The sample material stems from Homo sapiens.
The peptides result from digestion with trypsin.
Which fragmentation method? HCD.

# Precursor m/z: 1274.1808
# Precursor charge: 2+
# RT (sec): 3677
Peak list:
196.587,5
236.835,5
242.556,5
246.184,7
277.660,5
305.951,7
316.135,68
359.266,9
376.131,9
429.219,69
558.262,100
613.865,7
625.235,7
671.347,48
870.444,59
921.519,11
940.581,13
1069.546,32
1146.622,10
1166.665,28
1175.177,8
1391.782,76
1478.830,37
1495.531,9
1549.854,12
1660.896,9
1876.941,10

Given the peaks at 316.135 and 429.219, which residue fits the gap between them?
A residue mass of 113.084, that of leucine or isoleucine (L/I), matches the observed gap of 113.084.

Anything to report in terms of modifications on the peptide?
Yes, as follows: acetylation on the N-terminus.

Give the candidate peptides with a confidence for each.
[+42.0106]-AMALELQAQASPQPEPEELLIVK, very high, 99%

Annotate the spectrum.
246.184 is y2, 316.135 is b3, 359.266 is y3, 429.219 is b4, 558.262 is b5, 671.347 is b6, 870.444 is b8, 940.581 is y8, 1069.546 is b10, 1166.665 is y10, 1391.782 is y12, 1478.830 is y13, 1549.854 is y14, 1660.896 is y15-NH3

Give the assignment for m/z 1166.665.
m/z 1166.665 is due to y10, that is, the last 10 residues (PEPEELLIVK), charge 1+.

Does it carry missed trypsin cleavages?
It has none.

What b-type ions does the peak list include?
b3, b4, b5, b6, b8 and b10.